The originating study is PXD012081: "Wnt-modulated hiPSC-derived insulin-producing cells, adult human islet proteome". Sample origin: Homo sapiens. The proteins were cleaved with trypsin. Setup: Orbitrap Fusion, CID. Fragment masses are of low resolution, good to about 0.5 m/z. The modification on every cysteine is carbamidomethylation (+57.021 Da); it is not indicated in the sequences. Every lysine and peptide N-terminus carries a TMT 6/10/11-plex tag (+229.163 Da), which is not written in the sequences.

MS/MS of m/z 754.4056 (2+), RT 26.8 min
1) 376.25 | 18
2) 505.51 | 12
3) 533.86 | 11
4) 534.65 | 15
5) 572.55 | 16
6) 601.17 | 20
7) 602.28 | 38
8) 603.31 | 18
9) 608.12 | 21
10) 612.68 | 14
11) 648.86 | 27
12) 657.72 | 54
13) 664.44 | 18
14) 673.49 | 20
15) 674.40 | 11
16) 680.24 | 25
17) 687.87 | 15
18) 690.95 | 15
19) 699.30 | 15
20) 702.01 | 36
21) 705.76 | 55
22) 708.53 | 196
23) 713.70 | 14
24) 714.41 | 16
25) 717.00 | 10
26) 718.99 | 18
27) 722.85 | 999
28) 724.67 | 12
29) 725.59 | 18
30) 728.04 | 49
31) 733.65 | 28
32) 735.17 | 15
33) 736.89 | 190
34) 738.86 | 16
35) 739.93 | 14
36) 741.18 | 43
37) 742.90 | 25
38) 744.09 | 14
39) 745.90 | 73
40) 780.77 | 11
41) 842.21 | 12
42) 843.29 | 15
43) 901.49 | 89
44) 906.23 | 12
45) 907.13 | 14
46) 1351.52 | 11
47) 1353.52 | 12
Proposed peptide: GLM(ox)CQAPEK, 90%
PTMs: oxidation on M3 | Formula: C58[13C]8H112N14[15N]2O19S2 | Error: +1.7 ppm | Matched intensity: 2% | Backbone bonds with an ion: 1 of 8 | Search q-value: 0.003 | Species: Homo sapiens | Observed mass: 1506.797 Da
Explained peaks: y3 at 602.28; y3 13C at 603.31